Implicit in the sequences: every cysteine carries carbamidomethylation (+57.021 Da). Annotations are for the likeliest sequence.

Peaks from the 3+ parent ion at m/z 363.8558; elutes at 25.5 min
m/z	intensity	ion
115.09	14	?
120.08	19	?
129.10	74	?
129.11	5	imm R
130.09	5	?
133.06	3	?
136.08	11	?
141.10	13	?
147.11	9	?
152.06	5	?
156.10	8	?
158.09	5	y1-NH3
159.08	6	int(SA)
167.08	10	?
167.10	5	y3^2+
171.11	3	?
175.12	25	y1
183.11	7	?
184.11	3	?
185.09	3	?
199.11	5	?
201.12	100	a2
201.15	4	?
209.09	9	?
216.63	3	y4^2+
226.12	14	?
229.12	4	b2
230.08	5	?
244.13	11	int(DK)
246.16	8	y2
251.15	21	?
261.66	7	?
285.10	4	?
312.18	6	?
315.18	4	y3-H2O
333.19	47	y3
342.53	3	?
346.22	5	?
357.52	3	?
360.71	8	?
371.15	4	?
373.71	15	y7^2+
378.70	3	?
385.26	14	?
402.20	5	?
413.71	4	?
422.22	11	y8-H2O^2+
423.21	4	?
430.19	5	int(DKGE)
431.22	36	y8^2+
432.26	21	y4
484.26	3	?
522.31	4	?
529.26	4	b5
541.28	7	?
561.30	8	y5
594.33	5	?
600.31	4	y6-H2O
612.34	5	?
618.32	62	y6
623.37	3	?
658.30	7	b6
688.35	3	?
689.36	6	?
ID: DIDKGEVSAR
Match confidence: 99%
Alternative assignments: -
Mass error: -0.6 ppm
Share of listed intensity explained: 53%
Cleavages seen: 8 of 9
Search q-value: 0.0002
Measured neutral mass: 1088.546 Da
Termini: one end was not made by the enzyme
Residues the ladder does not order: D1-I2

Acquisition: Sample: Cricetulus griseus. Sample conditions: strain: CHO-K1 (monoclonal antibody producing); material: cells; medium: SFM-II; treatment: 37 °C (no shift). Proteolysis: trypsin. Acquisition: HCD on Orbitrap Eclipse.